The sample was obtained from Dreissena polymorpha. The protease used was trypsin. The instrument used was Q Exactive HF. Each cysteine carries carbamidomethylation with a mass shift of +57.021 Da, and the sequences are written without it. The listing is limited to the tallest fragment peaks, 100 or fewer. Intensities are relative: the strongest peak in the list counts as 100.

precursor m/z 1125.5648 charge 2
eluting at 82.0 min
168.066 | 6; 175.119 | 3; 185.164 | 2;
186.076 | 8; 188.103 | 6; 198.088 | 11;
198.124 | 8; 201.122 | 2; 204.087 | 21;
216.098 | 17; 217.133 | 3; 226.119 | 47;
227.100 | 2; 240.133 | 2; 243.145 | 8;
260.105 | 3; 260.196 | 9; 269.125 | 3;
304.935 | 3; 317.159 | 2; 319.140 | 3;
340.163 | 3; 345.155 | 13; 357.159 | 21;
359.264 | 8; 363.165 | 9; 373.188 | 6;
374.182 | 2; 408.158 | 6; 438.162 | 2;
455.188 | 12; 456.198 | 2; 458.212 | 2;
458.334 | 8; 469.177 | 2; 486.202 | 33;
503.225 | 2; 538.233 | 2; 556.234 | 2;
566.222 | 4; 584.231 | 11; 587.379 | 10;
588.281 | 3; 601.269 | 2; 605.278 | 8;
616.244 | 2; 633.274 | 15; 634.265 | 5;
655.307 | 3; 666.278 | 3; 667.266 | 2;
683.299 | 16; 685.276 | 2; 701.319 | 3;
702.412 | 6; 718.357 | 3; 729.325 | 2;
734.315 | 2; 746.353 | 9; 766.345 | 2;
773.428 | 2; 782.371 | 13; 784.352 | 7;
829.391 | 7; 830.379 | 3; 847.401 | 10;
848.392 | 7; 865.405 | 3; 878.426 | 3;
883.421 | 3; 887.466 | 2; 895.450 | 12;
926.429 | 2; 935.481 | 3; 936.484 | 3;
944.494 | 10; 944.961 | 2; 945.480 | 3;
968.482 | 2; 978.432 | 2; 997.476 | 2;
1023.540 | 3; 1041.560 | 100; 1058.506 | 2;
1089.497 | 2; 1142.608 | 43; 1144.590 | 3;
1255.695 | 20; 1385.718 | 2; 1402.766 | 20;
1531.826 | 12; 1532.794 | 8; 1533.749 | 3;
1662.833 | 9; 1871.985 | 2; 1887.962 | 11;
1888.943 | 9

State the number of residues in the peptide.
Length: 20 residues.

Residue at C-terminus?
Lysine, K.

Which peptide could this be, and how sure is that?
NTFPQMEFLTPGNADEVVLK (0.99)

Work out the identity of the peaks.
188.10 a2, 198.09 b2-H2O, 198.12 int PQ-CO, 216.10 b2, 226.12 int PQ, 260.11 int QM, 260.20 y2, 269.13 int PGN, 340.16 int PGNA, 345.16 b3-H2O, 357.16 int PQM, 359.26 y3, 363.17 b3, 373.19 int FPQ, 408.16 int MEF, 455.19 int PGNAD, 458.33 y4, 486.20 int PQME, 584.23 int PGNADE, 587.38 y5, 588.28 b5, 633.27 int PQMEF, 701.32 b6-H2O, 702.41 y6, 746.35 int PQMEFL, 773.43 y7, 887.47 y8, 935.48 y17-H2O 2+, 944.49 y9, 1023.54 y10-H2O, 1041.56 y10, 1142.61 y11, 1255.70 y12, 1385.72 y13-NH3, 1402.77 y13, 1531.83 y14, 1662.83 y15, 1887.96 y17

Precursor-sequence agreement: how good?
The expected m/z is 1125.5592, making the error +5.0 ppm.

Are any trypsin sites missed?
Missed sites: 0.

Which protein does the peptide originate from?
Uncharacterized protein (DPMN_114153, A0A9D4KIX5), residues 393 to 412 (other genes whose proteins hold it: 1).